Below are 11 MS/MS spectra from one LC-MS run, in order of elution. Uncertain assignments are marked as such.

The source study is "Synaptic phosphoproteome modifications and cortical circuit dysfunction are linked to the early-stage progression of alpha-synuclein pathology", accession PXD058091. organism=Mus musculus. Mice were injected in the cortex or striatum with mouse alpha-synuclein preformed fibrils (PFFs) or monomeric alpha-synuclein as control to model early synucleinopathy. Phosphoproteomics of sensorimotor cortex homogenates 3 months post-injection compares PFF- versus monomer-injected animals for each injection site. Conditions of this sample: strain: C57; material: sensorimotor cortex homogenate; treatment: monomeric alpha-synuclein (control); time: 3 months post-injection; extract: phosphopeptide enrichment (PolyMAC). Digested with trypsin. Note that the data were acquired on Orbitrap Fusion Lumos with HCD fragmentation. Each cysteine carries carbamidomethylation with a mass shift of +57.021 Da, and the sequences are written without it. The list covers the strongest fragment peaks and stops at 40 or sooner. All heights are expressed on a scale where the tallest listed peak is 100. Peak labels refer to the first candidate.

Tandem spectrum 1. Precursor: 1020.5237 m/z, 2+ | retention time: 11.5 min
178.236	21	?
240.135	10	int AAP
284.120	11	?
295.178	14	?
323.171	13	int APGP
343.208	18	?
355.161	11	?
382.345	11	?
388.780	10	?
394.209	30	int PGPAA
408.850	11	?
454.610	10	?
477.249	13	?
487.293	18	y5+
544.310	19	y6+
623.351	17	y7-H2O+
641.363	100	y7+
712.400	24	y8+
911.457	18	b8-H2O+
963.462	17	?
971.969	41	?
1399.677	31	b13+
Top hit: KDTQAEKQEQAAAPGPAATK - 60%

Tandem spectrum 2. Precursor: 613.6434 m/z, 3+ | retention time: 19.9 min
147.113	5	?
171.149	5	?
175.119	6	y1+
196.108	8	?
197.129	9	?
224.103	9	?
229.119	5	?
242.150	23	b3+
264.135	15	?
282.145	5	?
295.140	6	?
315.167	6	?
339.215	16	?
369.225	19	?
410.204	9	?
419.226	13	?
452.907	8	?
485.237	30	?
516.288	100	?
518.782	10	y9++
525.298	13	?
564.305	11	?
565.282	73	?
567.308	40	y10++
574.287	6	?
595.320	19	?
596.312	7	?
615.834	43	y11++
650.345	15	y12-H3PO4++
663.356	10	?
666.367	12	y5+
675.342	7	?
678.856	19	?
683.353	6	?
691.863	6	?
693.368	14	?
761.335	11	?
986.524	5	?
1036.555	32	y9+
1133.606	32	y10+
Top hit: AAVVTS(+79.97)PPPTTAPHKER - 90%
PTMs: phosphorylation on S6
Precursor error: -0.2 ppm
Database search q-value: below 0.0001

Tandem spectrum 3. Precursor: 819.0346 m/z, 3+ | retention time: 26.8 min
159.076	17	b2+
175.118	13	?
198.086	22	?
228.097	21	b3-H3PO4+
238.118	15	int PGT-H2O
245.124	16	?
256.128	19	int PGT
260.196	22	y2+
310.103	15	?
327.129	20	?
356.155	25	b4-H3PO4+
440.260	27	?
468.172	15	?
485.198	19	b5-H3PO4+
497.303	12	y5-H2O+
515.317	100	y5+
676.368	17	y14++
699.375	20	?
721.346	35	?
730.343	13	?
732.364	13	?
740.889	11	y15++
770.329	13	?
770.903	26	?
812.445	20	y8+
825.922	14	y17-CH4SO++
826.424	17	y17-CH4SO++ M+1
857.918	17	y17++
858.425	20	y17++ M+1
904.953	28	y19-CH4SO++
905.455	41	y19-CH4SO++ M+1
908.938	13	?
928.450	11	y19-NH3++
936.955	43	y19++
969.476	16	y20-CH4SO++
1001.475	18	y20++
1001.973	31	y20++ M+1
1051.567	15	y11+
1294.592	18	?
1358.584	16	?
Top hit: TGS(+79.97)QEGTSM(+15.99)EGSRPAAPAEPGTLK - 80% or T(+79.97)GSQEGTSM(+15.99)EGSRPAAPAEPGTLK - 10%
Too few site-determining ions to place the modification firmly.

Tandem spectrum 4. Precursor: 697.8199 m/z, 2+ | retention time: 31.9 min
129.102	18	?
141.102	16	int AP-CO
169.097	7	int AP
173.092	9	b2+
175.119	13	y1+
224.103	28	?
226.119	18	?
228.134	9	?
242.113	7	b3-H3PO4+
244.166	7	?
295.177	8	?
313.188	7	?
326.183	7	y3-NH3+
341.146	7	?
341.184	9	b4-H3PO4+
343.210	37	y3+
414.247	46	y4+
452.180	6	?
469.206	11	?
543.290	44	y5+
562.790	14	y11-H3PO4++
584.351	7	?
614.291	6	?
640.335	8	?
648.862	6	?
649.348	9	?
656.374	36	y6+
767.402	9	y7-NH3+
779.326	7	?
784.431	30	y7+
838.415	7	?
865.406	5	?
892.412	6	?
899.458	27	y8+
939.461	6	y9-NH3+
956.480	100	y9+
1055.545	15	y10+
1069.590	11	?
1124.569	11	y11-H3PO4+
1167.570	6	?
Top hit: ATS(+79.97)VGDQLEAPAR - 99%
PTMs: phosphorylation on S3
Precursor error: +1.0 ppm

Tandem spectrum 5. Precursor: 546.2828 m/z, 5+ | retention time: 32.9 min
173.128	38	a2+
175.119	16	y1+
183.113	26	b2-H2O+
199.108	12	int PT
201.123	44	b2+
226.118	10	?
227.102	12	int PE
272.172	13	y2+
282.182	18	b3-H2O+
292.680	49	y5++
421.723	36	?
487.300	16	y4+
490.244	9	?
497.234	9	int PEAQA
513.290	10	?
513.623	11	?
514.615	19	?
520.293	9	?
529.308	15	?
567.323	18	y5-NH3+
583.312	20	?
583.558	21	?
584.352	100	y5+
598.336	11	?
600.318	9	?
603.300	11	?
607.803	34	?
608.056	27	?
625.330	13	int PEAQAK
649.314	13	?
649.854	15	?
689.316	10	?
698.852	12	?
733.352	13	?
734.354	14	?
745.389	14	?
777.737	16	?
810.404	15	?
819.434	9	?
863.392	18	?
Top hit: VTVPEAQAKS(+79.97)PTAGDKDGPTLPSKPR - 40% or VTVPEAQAKSPT(+79.97)AGDKDGPTLPSKPR - 10% or VTVPEAQAKSPTAGDKDGPT(+79.97)LPSKPR - 5%
Too few site-determining ions to place the modification firmly.

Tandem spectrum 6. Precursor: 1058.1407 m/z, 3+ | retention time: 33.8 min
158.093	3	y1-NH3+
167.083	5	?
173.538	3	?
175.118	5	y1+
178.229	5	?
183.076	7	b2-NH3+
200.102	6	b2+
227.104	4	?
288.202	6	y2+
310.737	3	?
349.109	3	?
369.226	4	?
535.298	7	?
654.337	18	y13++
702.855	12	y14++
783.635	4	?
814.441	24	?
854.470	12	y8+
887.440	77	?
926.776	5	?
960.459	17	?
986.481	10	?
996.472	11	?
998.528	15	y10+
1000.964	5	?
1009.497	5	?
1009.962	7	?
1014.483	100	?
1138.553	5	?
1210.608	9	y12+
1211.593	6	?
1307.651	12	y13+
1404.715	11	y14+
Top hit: AQPSDNAPEKGNKS(+79.97)PS(+79.97)PPPDGSPAATPEIR - 40% or AQPS(+79.97)DNAPEKGNKS(+79.97)PSPPPDGSPAATPEIR - 30% or AQPS(+79.97)DNAPEKGNKSPS(+79.97)PPPDGSPAATPEIR - 20%
Too few site-determining ions to place the modification firmly.

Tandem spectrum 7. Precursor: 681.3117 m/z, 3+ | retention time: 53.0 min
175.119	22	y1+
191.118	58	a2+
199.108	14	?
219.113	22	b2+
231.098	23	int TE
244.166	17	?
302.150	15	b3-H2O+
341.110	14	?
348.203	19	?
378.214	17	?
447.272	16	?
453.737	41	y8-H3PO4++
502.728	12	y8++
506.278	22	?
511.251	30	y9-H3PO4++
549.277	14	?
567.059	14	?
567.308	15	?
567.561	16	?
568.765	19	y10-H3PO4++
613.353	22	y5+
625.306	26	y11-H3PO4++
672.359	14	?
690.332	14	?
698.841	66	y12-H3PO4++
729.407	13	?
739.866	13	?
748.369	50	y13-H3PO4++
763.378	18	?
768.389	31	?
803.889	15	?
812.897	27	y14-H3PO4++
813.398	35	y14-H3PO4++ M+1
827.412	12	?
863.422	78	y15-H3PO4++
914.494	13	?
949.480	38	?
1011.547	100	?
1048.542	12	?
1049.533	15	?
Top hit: AFTEVFLDDSHS(+79.97)PANRR - 65% or AFTEVFLDDS(+79.97)HSPANRR - 35%
Too few site-determining ions to place the modification firmly.

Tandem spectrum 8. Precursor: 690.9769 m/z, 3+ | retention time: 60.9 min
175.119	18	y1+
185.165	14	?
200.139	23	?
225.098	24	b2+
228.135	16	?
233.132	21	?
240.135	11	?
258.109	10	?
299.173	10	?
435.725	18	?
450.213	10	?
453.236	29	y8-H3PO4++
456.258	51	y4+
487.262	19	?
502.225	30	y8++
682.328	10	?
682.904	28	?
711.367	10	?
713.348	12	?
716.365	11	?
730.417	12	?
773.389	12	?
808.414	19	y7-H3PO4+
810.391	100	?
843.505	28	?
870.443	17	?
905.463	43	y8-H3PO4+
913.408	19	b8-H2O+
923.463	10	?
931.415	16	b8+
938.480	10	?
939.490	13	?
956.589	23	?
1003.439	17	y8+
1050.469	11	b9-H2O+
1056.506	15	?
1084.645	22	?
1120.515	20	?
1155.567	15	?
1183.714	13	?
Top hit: HSFLESETHPPWS(+79.97)PPSR - 90%
PTMs: phosphorylation on S13
Precursor error: +4.4 ppm
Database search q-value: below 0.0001
Likely also present: QAVQILQQVTVR, 2+, precursor 691.91. Ions: 299.173 (b3+), 730.417 (y6+), 843.505 (y7+), 956.589 (y8+), 1084.645 (y9+), 1183.714 (y10+)

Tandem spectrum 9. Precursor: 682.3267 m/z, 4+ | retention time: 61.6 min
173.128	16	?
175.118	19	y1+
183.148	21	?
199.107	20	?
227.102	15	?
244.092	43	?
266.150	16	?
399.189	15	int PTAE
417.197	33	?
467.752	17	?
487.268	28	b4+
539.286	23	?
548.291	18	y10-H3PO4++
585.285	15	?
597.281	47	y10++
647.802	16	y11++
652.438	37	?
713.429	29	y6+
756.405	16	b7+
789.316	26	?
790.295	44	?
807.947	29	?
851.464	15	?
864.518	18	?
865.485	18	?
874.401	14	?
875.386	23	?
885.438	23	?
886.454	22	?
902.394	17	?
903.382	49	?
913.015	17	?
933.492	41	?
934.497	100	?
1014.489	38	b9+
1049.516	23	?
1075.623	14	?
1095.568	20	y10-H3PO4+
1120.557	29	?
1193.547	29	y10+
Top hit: KMQVPTAEEMSSLTPESS(+79.97)PELAKR - 65% or KMQVPTAEEMSSLTPES(+79.97)SPELAKR - 25%
Too few site-determining ions to place the modification firmly.

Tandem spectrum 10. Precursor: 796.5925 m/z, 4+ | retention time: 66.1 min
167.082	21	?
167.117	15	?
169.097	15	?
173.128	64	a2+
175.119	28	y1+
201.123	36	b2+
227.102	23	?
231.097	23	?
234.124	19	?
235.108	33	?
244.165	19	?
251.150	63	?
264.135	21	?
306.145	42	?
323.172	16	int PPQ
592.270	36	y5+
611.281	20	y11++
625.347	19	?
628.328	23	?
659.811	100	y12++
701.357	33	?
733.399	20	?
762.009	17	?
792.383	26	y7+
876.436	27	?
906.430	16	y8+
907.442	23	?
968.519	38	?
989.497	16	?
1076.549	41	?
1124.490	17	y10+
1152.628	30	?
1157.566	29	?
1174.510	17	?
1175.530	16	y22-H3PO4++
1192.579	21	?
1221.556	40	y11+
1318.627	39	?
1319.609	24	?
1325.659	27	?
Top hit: SLTEMSSDFGHSS(+79.97)PPPQPPSMNSLSSENR - 60% or SLTEMSSDFGHS(+79.97)SPPPQPPSMNSLSSENR - 15% or SLTEMS(+79.97)SDFGHSSPPPQPPSMNSLSSENR - 5% or SLT(+79.97)EMSSDFGHSSPPPQPPSMNSLSSENR - 5%
Too few site-determining ions to place the modification firmly.

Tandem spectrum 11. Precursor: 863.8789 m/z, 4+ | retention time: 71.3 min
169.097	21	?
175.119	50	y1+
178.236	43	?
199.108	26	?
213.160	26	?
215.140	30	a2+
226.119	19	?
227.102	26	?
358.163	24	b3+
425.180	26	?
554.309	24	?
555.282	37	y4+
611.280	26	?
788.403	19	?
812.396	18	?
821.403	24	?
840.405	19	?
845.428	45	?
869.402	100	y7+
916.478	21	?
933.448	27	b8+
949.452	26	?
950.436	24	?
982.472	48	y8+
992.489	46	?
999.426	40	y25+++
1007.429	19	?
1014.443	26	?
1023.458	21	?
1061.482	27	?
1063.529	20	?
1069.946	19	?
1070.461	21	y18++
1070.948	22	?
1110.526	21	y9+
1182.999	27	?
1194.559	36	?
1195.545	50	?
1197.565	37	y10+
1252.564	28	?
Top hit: LEDVTTHHPWPCSTS(+79.97)QDALSQLGQEGWHR - 30% or LEDVTTHHPWPCS(+79.97)TSQDALSQLGQEGWHR - 25% or LEDVTTHHPWPCST(+79.97)SQDALSQLGQEGWHR - 15% or LEDVT(+79.97)THHPWPCSTSQDALSQLGQEGWHR - 5%
Too few site-determining ions to place the modification firmly.